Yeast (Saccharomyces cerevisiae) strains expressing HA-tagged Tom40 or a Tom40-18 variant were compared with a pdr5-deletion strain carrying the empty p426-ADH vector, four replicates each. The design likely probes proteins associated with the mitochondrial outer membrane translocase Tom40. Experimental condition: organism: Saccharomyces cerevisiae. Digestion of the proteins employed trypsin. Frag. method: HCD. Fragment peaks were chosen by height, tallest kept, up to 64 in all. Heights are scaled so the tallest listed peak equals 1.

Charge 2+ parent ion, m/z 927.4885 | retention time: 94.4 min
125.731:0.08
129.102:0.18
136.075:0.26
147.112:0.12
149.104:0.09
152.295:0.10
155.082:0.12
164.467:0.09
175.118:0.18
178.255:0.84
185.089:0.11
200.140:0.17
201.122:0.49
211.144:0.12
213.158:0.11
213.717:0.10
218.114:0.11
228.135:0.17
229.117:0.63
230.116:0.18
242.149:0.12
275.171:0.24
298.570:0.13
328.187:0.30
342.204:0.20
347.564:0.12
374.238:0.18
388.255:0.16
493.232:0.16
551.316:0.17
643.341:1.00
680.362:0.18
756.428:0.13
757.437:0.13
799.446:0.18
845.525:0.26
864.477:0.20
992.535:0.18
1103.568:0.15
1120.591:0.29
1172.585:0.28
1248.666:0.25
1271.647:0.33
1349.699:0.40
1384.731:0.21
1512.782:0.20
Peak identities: 147.112 is y1 +K, 275.171 is y3 +GA, 388.255 is y4 +I, 551.316 is y5 +Y, 680.362 is y6 +E, 864.477 is y8 +AL, 992.535 is y9 +Q, 1120.591 is y10 +Q, 1248.666 is y11 +Q, 1349.699 is y12 +T, 1512.782 is y13 +Y, 229.117 is b2 +LD, 342.204 is b3 +I, 129.102 is y1-H2O, 200.140 is y2-H2O, 1103.568 is y10-NH3, 201.122 is a2, 242.149 is IGA internal, 136.075 is imm. Y
Candidate peptides:
- LDIYTQQQALEYIGAK [very strong]
Elemental formula: C84H132N20O27; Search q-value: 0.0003